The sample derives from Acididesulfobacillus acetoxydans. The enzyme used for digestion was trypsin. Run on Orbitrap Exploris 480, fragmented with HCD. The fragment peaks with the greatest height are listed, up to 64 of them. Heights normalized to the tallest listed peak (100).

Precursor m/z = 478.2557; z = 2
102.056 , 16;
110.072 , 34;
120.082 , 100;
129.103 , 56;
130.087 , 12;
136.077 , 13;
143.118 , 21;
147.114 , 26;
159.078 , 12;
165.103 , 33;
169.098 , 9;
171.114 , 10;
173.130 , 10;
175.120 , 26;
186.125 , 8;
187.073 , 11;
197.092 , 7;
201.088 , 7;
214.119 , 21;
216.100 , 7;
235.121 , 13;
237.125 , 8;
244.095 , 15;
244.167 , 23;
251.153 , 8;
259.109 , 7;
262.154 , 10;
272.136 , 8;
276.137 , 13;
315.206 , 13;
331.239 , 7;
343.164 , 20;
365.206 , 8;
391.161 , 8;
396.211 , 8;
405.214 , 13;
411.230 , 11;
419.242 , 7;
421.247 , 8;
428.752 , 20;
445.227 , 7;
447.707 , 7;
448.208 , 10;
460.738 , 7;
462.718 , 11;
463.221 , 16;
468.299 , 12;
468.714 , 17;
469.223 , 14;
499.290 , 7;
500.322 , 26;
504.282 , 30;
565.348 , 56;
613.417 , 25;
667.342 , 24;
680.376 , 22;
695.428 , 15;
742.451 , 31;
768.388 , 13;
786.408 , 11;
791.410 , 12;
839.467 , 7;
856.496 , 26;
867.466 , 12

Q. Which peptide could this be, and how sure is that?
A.
1. FQDPHLAK (prob. 99%)

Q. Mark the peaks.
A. 120.082 immonium F, 129.103 y1-H2O, 565.348 y5, 110.072 immonium H, 147.114 y1, 680.376 y6, 276.137 b2, 791.410 y7-NH3, 130.087 y1-NH3, 468.299 y4, 391.161 b3, 396.211 y7-NH3++, 419.242 PHLA internal, 331.239 y3, 259.109 b2-NH3

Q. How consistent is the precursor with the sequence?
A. The m/z should be 478.2534 in theory, so the error is +4.7 ppm.

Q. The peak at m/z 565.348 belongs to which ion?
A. Identity of m/z 565.348: y5 - the last 5 residues (PHLAK), charge 1+.

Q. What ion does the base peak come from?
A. The peak at m/z 120.082 is the ion immonium F, which here means the immonium ion of phenylalanine.

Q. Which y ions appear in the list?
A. y1, y3, y4, y5 and y6.